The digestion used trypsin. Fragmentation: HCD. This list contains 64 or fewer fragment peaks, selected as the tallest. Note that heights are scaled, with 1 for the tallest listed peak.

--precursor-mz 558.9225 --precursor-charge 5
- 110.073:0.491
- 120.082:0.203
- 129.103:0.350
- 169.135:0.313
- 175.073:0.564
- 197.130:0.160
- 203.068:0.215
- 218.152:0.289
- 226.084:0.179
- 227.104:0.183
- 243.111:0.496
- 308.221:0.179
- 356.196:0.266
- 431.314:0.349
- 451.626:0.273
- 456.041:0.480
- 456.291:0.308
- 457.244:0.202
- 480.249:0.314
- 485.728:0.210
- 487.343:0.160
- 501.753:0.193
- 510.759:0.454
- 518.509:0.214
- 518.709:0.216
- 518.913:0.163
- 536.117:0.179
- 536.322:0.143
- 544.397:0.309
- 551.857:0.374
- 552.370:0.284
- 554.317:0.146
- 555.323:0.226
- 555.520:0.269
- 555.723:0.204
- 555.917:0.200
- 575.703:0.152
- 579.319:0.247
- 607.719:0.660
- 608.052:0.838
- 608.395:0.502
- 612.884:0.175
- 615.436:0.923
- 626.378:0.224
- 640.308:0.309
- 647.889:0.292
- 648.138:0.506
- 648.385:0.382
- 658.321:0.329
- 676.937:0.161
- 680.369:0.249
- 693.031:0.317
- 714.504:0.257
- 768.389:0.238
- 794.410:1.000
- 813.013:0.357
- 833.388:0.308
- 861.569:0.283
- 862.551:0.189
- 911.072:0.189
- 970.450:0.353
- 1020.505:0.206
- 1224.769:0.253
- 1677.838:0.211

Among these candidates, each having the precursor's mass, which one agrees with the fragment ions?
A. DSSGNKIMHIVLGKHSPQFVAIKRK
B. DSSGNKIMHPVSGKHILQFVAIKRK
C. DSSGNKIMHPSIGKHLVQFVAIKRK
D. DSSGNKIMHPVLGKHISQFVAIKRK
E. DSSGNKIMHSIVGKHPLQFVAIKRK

Candidate B. b and y ions that find a matching peak: 13 for A, 19 for B, 14 for C, 15 for D and 14 for E.

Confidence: firm, 99%
Fragment matches:
ion	m/z
y3	431.31
y4	544.40
y5	615.44
y5^2+	308.22
y6	714.50
y7	861.57
y9^2+	551.86
y11^2+	676.94
y11^3+	451.63
y14^2+	813.01
y15^2+	862.55
y16^2+	911.07
y16^3+	607.72
y23^5+	518.51
b2	203.07
b8	833.39
b9	970.45
b9^2+	485.73
b14^3+	480.25
b19^3+	693.03
y1-H2O	129.10
a2	175.07
precursor-H2O^5+	555.32
precursor-NH3^5+	555.52
int PV-CO	169.14
int PV	197.13
imm(H)	110.07
imm(F)	120.08
y23^5+ isotope	518.71
y23^5+ 2nd isotope	518.91
precursor-NH3^5+ isotope	555.72
y16^3+ isotope	608.05